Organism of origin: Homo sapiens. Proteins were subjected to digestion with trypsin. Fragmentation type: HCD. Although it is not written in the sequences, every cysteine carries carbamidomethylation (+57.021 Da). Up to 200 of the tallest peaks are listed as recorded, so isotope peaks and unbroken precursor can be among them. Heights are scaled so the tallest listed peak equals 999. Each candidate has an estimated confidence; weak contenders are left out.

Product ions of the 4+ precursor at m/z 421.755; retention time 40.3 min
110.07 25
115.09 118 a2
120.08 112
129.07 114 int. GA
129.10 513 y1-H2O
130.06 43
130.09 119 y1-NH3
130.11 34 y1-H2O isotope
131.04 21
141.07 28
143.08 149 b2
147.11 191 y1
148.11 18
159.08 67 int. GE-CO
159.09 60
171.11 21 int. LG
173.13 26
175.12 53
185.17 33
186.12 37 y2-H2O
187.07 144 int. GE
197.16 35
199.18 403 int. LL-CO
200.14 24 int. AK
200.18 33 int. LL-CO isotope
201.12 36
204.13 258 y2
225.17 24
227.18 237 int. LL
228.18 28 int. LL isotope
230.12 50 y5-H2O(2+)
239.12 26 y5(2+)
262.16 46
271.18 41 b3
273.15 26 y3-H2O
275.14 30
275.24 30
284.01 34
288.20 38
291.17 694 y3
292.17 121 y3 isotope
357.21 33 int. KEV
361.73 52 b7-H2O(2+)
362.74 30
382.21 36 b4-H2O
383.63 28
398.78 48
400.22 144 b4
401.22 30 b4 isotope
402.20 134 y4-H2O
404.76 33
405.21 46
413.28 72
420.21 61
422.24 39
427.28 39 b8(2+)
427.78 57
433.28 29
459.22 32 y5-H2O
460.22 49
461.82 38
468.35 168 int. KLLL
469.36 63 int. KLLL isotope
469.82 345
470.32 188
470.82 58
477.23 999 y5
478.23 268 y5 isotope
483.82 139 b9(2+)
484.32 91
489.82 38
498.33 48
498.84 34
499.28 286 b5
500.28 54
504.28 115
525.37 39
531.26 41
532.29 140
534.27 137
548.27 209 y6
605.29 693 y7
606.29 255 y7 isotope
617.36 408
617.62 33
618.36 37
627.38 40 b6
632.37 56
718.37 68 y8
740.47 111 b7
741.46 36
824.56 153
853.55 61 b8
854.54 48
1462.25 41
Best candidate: AAKEVKLLLLGAGESGK, 0.99
Calculated monoisotopic mass: 1682.9931 Da | Species: Homo sapiens | Measured neutral mass: 1682.991 Da